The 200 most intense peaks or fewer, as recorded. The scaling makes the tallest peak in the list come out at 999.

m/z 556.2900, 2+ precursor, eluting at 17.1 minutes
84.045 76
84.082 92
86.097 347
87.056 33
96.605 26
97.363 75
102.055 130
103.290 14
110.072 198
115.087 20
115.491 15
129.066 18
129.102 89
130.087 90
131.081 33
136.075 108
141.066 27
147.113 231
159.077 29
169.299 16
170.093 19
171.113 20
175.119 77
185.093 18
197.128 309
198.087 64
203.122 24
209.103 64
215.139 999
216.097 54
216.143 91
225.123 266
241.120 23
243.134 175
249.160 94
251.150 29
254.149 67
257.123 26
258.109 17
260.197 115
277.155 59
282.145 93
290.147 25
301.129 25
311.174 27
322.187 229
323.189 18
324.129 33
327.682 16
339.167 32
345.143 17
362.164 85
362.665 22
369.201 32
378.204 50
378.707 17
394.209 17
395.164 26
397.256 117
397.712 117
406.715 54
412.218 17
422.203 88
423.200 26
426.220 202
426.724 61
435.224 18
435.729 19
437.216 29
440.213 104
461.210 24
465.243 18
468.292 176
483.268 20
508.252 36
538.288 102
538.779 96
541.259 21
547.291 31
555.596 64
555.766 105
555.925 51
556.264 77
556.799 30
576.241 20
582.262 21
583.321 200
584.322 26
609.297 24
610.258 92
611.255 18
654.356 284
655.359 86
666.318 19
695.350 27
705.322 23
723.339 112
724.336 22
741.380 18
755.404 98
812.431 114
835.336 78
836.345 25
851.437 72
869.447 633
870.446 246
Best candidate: ELGGTADAHIK
Conf.: 99%
Chemical formula: C47H78N14O17 | Mass error: -1.3 ppm | Protein match: Translocation and assembly module TamB C-terminal domain-containing protein (Pden_2678, A1B5H1) | Protein positions: 520-530 | Stretches of unproven order: E1-L2
Peak assignments: 84.045 (immonium E-H2O), 84.082 (immonium K-NH3), 86.097 (immonium L/I), 102.055 (a1), 110.072 (immonium H), 129.102 (y1-H2O), 130.087 (y1-NH3), 131.081 (int GT-CO), 141.066 (int GT-H2O), 147.113 (y1), 159.077 (int GT), 171.113 (int LG), 198.087 (int GGT-H2O), 209.103 (int AH), 215.139 (a2), 216.097 (int GGT), 216.143 (a2 M+1), 225.123 (b2-H2O), 243.134 (b2), 251.150 (int HI), 258.109 (int ADA), 260.197 (y2), 282.145 (b3-H2O), 322.187 (int AHI), 323.189 (int AHI M+1), 324.129 (int DAH), 327.682 (y6++), 339.167 (b4-H2O), 345.143 (int GTAD), 369.201 (y7-H2O++), 378.204 (y7++), 378.707 (y7++ M+1), 395.164 (int ADAH), 397.256 (y3), 397.712 (y8-H2O++), 406.715 (y8++), 426.220 (y9-H2O++), 426.724 (y9-H2O++ M+1), 435.224 (y9++), 435.729 (y9++ M+1), 437.216 (int DAHI), 440.213 (b5-H2O), 468.292 (y4), 547.291 (parent-H2O++), 583.321 (y5), 584.322 (y5 M+1), 654.356 (y6), 655.359 (y6 M+1), 755.404 (y7), 812.431 (y8), 851.437 (y9-H2O), 869.447 (y9), 870.446 (y9 M+1)

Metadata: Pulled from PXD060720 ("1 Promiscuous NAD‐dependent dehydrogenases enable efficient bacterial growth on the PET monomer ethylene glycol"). Derived from Paracoccus denitrificans SD1. Digestion protease: trypsin. Mass spectrometer: Orbitrap Exploris 480. Fragmentation method: HCD.